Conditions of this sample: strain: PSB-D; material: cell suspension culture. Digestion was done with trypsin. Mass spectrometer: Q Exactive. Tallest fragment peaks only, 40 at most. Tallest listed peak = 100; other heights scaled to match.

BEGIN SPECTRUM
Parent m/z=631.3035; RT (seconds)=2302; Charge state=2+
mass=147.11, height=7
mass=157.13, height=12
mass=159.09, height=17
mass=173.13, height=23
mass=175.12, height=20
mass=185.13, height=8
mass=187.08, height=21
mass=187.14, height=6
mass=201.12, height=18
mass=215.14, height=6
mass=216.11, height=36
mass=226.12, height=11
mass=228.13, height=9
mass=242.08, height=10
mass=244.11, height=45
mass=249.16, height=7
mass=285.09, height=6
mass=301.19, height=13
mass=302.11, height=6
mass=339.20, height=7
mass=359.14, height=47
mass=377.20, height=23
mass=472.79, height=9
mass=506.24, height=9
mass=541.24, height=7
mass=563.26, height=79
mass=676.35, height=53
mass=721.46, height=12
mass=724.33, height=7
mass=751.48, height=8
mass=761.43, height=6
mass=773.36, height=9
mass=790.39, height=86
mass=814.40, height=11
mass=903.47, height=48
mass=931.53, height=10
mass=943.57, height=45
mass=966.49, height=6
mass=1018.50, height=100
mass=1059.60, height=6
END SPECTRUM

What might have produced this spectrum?
#1 GWDLNLGEMAR 99%

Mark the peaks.
y1 at 175.12, y3 at 377.20, y4 at 506.24, y5 at 563.26, y6 at 676.35, y7 at 790.39, y8 at 903.47, y9 at 1018.50, b2 at 244.11, b3 at 359.14, y7-NH3 at 773.36, a2 at 216.11, internal-LN at 228.13, internal-WD at 302.11, imm W at 159.09

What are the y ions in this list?
y1, y3, y4, y5, y6, y7, y8 and y9.